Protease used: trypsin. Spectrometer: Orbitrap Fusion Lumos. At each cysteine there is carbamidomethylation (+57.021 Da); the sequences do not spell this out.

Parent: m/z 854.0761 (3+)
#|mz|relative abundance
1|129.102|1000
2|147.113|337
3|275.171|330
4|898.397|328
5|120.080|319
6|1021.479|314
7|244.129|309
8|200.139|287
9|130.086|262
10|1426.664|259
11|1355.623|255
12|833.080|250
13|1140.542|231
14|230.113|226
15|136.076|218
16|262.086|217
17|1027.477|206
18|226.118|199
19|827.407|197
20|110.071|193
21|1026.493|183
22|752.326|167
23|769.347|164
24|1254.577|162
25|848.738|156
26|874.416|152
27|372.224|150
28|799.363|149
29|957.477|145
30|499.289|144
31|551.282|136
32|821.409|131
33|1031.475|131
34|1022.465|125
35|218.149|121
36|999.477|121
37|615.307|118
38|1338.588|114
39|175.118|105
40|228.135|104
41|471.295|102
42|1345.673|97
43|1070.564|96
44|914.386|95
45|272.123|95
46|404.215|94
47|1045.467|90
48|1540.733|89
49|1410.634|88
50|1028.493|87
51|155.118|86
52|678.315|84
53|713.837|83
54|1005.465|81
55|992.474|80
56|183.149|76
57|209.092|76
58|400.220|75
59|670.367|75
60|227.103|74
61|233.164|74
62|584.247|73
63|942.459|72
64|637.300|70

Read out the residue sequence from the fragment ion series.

The precursor's neutral mass is 2559.206 Da, given m/z 854.0761 and charge 3+.

y series from the C-terminal end, starting value H2O + H+ (19.018):
y1 147.113: +128.095 = K
y2 218.149: +71.036 = A
y3 275.171: +57.022 = G
y4 404.215: +129.044 = E
y5 551.282: +147.067 = F
y? 769.347: +218.065 = perhaps A + M(+15.99), or M + S (order unknown)
y? 898.397: +129.050 = E
y? 1026.493: +128.096 = K
y? 1140.542: +114.049 = N
y? 1254.577: +114.035 = N
y? 1355.623: +101.046 = T
y? 1426.664: +71.041 = A
Taking the last y ion from MH+ leaves 1133.55 = a stretch of undetermined residues

In the b series, reading runs from the N-terminus and begins at a proton (1.007):
b2 244.129: +243.122 = perhaps D + K, or R + S (order unknown)
b? 400.220: +156.091 = perhaps R, or G + V (order unknown)
b? 499.289: +99.069 = V
b? 874.416: +375.127 = a stretch of undetermined residues
b? 1021.479: +147.063 = F

Across the two ladders, b 1021.479 to the complement of y 1426.664: 113.08 = L/I

Together the steps give [gap 243.122][gap 156.091]V[gap 375.127]FLATNNKE[gap 218.065]FEGAK, with each open stretch written as its mass. Each L may be isoleucine.

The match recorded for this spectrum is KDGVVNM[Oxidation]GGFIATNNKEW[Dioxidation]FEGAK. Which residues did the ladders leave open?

243.122: KD, 243.122 by calculation
156.091: GV, 156.090 by calculation
375.127: NM[Oxidation]GG, 375.121 by calculation
218.065: W[Dioxidation], 218.069 by calculation
Whole peptide: calculated 2559.206 Da, measured 2559.206.

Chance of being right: 0.90
Annotated peaks:
ion	m/z
F immonium	120.08
y1-H2O+	129.10
y1-NH3+	130.09
y1+	147.11
y2-H2O+	200.14
y2+	218.15
b2-H2O+	226.12
b2-NH3+	227.10
b2+	244.13
int NM[Oxidation]	262.09
int DGV	272.12
y3+	275.17
a4+	372.22
b4+	400.22
y4+	404.22
a5+	471.30
b5+	499.29
y5+	551.28
y11++	678.32
y12++	713.84
y6-NH3+	752.33
y6+	769.35
b9+	874.42
y7+	898.40
b10-CH4SO+	957.48
y18-CH4SO++	999.48
b18++	1005.47
b10+	1021.48
y18-H2O++	1022.47
y8+	1026.49
y18++	1031.48
b11-CH4SO+	1070.56
y9+	1140.54
y10+	1254.58
y11-NH3+	1338.59
y11+	1355.62
y12+	1426.66